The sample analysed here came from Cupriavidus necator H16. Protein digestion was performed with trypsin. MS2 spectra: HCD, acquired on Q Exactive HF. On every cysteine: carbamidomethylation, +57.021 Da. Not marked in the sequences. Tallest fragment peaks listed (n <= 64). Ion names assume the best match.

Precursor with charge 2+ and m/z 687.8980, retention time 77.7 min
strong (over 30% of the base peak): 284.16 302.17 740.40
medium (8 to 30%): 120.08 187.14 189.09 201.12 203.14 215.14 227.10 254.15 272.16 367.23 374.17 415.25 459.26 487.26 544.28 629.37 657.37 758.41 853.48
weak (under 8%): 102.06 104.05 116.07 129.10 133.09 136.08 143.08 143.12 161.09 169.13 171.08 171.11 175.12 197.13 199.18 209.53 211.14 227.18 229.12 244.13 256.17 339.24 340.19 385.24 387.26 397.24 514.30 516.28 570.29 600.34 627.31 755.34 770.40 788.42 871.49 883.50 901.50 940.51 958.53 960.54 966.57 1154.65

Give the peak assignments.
{"203.14": "y2+ +IA", "960.54": "y9+", "189.09": "b2+ +ST", "302.17": "b3+ +I", "415.25": "b4+ +L", "788.42": "b7+ +PEF", "901.50": "b8+ +I", "958.53": "b9+ +G", "171.08": "b2-H2O+", "284.16": "b3-H2O+", "397.24": "b4-H2O+", "770.40": "b7-H2O+", "883.50": "b8-H2O+", "940.51": "b9-H2O+", "1154.65": "b11-H2O+", "161.09": "a2+", "387.26": "a4+", "143.12": "internal IG-CO", "171.11": "internal IG", "187.14": "internal TI-CO", "197.13": "internal TI-H2O", "199.18": "internal IL-CO", "211.14": "internal LP", "215.14": "internal TI", "227.10": "internal PE", "227.18": "internal IL", "254.15": "internal GLT-H2O", "272.16": "internal GLT", "340.19": "internal LPE", "374.17": "internal PEF", "385.24": "internal IGLT", "487.26": "internal LPEF", "544.28": "internal PEFIG", "657.37": "internal PEFIGL", "102.06": "imm. E", "120.08": "imm. F"}

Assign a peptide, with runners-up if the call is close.
STILPEFIGLTIA (prob. 99%)

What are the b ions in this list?
b2, b3, b4, b7, b8 and b9.

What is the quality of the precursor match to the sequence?
The expected m/z is 687.8976, making the error +0.6 ppm.

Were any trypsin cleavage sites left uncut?
No, none.

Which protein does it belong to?
Small ribosomal subunit protein uS19 (rpsS, Q0K623), residues 38 to 50.